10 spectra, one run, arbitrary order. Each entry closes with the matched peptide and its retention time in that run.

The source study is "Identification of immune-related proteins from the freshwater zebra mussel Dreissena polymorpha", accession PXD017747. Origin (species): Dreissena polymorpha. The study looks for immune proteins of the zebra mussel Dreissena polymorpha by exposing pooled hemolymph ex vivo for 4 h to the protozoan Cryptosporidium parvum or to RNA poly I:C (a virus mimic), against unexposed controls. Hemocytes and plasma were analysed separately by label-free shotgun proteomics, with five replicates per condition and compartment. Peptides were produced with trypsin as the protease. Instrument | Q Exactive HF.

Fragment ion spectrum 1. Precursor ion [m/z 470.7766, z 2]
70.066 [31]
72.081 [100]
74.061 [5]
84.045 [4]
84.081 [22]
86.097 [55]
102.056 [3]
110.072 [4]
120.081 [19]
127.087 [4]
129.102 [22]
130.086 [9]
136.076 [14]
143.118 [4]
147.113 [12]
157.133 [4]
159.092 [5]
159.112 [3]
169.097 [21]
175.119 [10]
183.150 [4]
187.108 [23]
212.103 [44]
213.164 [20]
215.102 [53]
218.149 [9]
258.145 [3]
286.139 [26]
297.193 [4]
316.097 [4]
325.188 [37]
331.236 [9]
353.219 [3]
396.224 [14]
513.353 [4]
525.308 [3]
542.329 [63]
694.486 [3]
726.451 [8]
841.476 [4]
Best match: VDALPNIAK 99%
Ions assigned: 70.066 immonium P, 72.081 immonium V, 84.081 immonium K-17, 86.097 immonium L/I, 129.102 y1-18, 130.086 y1-17, 147.113 y1, 187.108 a2, 212.103 int(PN), 215.102 b2, 218.149 y2, 258.145 a3, 286.139 b3, 325.188 int(LPN), 331.236 y3, 396.224 int(ALPN), 525.308 y5-17, 542.329 y5, 726.451 y7, 841.476 y8
tR = 46.1 min

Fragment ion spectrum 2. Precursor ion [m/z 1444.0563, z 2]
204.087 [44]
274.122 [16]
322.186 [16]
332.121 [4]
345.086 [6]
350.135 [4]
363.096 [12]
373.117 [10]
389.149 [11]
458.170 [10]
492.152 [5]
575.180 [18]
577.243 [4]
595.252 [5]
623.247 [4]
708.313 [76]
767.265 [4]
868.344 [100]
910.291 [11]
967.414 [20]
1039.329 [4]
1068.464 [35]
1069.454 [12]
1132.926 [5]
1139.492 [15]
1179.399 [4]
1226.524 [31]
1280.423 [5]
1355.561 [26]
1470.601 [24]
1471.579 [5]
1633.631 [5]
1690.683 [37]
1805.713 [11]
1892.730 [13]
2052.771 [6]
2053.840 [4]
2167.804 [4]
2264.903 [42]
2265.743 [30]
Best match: LC[Carbamidomethyl]DSFPDC[Carbamidomethyl]SDGYDESATVC[Carbamidomethyl]PC[Carbamidomethyl]EFR 99%
Ions assigned: 274.122 b2, 322.186 y2, 332.121 int(DSF-18), 345.086 int(C[Carbamidomethyl]DS-18), 350.135 int(DSF), 363.096 int(C[Carbamidomethyl]DS), 373.117 int(PDC[Carbamidomethyl]), 389.149 b3, 458.170 b4-18, 575.180 int(PDC[Carbamidomethyl]SD), 595.252 a5, 623.247 b5, 708.313 y5, 868.344 y6, 967.414 y7, 1068.464 y8, 1132.926 y19(2+), 1139.492 y9, 1179.399 b10-18, 1226.524 y10, 1355.561 y11, 1470.601 y12, 1690.683 y14, 1805.713 y15, 1892.730 y16, 2052.771 y17, 2167.804 y18
tR = 69.2 min

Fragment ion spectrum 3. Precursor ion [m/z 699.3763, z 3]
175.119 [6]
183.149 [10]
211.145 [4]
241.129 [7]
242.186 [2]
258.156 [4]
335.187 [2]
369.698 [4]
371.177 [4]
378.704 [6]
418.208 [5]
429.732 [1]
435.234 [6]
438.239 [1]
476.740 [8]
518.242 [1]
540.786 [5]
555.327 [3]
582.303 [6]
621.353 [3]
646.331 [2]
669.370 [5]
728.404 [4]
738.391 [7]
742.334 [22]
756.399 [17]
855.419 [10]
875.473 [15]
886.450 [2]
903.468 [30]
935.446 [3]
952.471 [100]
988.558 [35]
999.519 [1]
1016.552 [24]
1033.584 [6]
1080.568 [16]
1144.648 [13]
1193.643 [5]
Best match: TRPSLNSFIKPIC[Carbamidomethyl]FPYR 99%
Ions assigned: 175.119 y1, 183.149 int(PI-28), 211.145 int(PI), 241.129 b2-17, 242.186 int(IK), 258.156 b2, 335.187 b6(2+), 369.698 b7-18(2+), 371.177 int(PIC[Carbamidomethyl]), 378.704 b7(2+), 418.208 y3-17, 435.234 y3, 476.740 y7(2+), 518.242 int(PIC[Carbamidomethyl]F), 540.786 y8(2+), 555.327 b5, 582.303 y4, 621.353 b11(2+), 669.370 b6, 728.404 a7, 738.391 b7-18, 742.334 y5, 756.399 b7, 855.419 y6, 875.473 a8, 886.450 b8-17, 903.468 b8, 935.446 y7-17, 952.471 y7, 988.558 a9, 999.519 b9-17, 1016.552 b9, 1080.568 y8, 1144.648 b10, 1193.643 y9
tR = 66.0 min

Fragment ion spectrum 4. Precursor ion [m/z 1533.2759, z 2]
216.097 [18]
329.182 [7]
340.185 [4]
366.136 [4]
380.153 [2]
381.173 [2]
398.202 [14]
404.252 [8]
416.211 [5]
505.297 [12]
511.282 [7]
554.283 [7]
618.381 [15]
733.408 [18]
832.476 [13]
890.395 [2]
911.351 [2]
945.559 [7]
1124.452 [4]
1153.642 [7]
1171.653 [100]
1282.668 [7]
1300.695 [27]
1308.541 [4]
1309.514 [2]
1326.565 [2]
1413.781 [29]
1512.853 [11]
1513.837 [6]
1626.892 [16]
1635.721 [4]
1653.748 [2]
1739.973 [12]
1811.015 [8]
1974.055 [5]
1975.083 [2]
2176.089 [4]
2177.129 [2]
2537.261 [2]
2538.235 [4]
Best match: SQISISNC[Carbamidomethyl]SDYALNVLEPEIVDLTGSLK 99%
Ions assigned: 216.097 b2, 329.182 b3, 340.185 int(LEP), 398.202 b4-18, 404.252 y4, 416.211 b4, 505.297 y5, 511.282 b5-18, 554.283 int(PEIVD), 618.381 y6, 733.408 y7, 832.476 y8, 890.395 b8, 945.559 y9, 1153.642 y11-18, 1171.653 y11, 1300.695 y12, 1308.541 b12-18, 1326.565 b12, 1413.781 y13, 1512.853 y14, 1626.892 y15, 1635.721 b15-17, 1739.973 y16, 1811.015 y17
tR = 89.2 min

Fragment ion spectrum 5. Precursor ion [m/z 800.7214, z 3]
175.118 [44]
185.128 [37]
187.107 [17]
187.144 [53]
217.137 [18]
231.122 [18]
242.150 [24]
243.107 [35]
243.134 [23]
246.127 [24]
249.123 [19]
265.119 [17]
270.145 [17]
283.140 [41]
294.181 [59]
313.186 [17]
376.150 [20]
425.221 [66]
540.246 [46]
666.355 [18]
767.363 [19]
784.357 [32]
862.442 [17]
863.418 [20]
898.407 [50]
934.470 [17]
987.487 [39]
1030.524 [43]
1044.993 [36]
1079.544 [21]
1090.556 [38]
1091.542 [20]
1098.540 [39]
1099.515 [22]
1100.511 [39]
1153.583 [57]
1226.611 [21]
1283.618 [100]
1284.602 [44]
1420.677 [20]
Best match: ALQNYFDKHGQSLNMLDMFK 99%
Ions assigned: 185.128 b2, 242.150 int(LQ), 243.107 int(QN), 294.181 y2, 313.186 b3, 425.221 y3, 540.246 y4, 898.407 y7, 1044.993 b18-18(2+), 1098.540 y9, 1099.515 b9-18, 1100.511 b9-17, 1226.611 y10, 1283.618 y11, 1284.602 b11-18, 1420.677 y12
tR = 74.4 min

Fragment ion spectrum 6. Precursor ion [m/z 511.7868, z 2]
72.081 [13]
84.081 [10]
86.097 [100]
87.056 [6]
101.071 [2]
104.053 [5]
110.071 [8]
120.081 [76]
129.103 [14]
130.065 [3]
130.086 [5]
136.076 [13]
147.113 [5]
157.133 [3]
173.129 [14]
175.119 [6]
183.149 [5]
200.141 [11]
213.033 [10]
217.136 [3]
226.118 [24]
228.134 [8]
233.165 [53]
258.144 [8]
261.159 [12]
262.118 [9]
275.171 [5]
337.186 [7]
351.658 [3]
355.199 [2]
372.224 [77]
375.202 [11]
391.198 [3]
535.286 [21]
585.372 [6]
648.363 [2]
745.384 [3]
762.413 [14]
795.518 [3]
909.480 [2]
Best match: LFNIYPQK 99%
Ions assigned: 84.081 immonium K-17, 86.097 immonium L/I, 87.056 immonium N, 101.071 immonium Q, 120.081 immonium F, 129.103 y1-18, 130.086 y1-17, 136.076 immonium Y, 147.113 y1, 200.141 int(NI-28), 226.118 int(PQ), 228.134 int(NI), 233.165 a2, 258.144 y2-17, 261.159 b2, 262.118 int(FN), 275.171 y2, 355.199 y3-17, 372.224 y3, 375.202 b3, 391.198 int(NIY), 535.286 y4, 745.384 y6-17, 762.413 y6, 909.480 y7
tR = 57.1 min

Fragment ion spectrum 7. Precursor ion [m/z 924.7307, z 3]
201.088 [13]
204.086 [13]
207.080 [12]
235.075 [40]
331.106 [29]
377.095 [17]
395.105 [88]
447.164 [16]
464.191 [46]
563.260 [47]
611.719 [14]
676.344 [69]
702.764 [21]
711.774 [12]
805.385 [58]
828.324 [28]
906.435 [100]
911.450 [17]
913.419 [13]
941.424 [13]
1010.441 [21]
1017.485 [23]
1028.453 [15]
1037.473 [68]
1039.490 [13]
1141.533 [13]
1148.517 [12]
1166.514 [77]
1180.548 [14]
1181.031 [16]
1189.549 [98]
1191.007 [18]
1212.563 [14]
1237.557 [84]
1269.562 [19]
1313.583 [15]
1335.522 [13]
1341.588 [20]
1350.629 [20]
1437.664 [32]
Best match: M[Oxidation]SC[Carbamidomethyl]PSC[Carbamidomethyl]PDRDISIAEMTELVC[Carbamidomethyl]ER 99%
Ions assigned: 201.088 int(AE), 207.080 a2, 235.075 b2, 331.106 b3-64, 377.095 b3-18, 395.105 b3, 447.164 y3-17, 464.191 y3, 563.260 y4, 611.719 b10(2+), 676.344 y5, 702.764 b12-18(2+), 711.774 b12(2+), 805.385 y6, 906.435 y7, 911.450 y15(2+), 1017.485 y17(2+), 1037.473 y8, 1148.517 y9-18, 1166.514 y9, 1180.548 y20-18(2+), 1181.031 y20-17(2+), 1189.549 y20(2+), 1237.557 y10, 1269.562 y21(2+), 1335.522 b11, 1350.629 y11, 1437.664 y12
tR = 73.5 min

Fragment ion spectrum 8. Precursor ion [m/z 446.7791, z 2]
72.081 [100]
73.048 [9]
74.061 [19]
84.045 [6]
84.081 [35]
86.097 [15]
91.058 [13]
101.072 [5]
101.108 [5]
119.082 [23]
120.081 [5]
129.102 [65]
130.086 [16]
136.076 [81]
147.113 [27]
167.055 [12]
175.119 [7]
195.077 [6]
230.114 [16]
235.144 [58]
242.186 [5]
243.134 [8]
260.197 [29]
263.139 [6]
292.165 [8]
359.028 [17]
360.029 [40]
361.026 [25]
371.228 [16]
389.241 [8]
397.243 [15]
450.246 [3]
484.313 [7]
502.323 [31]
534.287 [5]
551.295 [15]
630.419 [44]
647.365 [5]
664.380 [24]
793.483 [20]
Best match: VYKLELK 99%
Ions assigned: 72.081 immonium V, 84.045 immonium E-18, 84.081 immonium K-17, 86.097 immonium L/I, 101.108 immonium K, 129.102 y1-18, 130.086 y1-17, 136.076 immonium Y, 147.113 y1, 235.144 a2, 242.186 y2-18, 243.134 int(LE), 260.197 y2, 263.139 b2, 292.165 int(YK), 371.228 y3-18, 389.241 y3, 397.243 y6(2+), 484.313 y4-18, 502.323 y4, 630.419 y5, 793.483 y6
tR = 35.2 min

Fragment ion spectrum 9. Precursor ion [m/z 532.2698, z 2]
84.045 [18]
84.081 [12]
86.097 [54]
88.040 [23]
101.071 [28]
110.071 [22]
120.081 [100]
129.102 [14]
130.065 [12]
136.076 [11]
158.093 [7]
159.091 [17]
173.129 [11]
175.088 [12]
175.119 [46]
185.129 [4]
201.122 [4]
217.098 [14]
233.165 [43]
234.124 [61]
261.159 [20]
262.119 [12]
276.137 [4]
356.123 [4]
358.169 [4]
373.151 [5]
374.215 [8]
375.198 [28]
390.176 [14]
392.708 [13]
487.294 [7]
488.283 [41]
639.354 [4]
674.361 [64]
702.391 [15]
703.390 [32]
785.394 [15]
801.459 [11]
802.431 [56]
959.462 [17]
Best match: NFQWIAER 99%
Ions assigned: 84.045 immonium E-18, 86.097 immonium L/I, 101.071 immonium Q, 120.081 immonium F, 158.093 y1-17, 159.091 immonium W, 175.119 y1, 185.129 int(IA), 234.124 a2, 262.119 b2, 276.137 int(FQ), 358.169 y3-17, 373.151 b3-17, 375.198 y3, 390.176 b3, 392.708 y6-18(2+), 488.283 y4, 674.361 y5, 785.394 y6-17
tR = 57.9 min

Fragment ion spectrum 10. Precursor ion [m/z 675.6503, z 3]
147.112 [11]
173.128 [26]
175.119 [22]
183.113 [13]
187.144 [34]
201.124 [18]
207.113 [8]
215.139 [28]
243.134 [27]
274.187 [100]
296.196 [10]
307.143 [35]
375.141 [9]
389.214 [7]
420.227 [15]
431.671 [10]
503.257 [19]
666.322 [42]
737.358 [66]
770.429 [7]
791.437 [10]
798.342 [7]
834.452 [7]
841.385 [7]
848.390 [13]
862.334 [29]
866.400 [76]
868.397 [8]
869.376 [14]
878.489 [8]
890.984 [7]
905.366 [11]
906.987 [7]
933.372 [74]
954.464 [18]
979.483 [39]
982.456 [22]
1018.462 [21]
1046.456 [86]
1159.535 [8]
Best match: [Acetyl]-ANM[Oxidation]TDRDAIIEAYNDVR 99%
Ions assigned: 175.119 y1, 215.139 int(IE-28), 243.134 int(IE), 274.187 y2, 389.214 y3, 431.671 b7(2+), 503.257 y4, 666.322 y5, 737.358 y6, 798.342 b7-64, 848.390 y7-18, 862.334 b7, 866.400 y7, 869.376 b8-64, 933.372 b8, 979.483 y8, 982.456 b9-64, 1018.462 a9, 1046.456 b9, 1159.535 b10
tR = 68.0 min